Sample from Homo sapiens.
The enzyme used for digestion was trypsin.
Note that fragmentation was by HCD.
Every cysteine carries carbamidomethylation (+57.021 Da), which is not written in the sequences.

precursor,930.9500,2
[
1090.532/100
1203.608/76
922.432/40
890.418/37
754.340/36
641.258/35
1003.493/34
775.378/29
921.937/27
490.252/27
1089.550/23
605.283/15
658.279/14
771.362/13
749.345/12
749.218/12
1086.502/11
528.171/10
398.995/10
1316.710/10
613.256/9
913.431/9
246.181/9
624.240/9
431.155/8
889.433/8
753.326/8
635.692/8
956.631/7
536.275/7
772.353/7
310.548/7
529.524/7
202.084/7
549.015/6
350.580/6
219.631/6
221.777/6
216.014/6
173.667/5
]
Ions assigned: {"b2": 202.084, "y2": 246.181, "b4": 431.155, "y4": 490.252, "b5-NH3": 528.171, "y5": 605.283, "b6-NH3": 641.258, "b6": 658.279, "b7-NH3": 754.340, "b7": 771.362, "y7": 775.378, "y8": 890.418, "parent-H2O++": 921.937, "parent-NH3++": 922.432, "y9": 1003.493, "b10": 1086.502, "y10": 1090.532, "y11": 1203.608, "y12": 1316.710}
ID: NSDNNLLSLDGLDN(deam)EVK
Estimated probability: 99%
Competing matches: none
Modifications: deamidation on N14 | Chemical formula: C76H125N21O33 | Calculated mass: 1859.8749 Da | Error: +5.7 ppm | Share of listed intensity explained: 75% | Bond coverage: 11 of 16 | From protein: Trafficking protein particle complex subunit 8 (TRAPPC8, Q9Y2L5)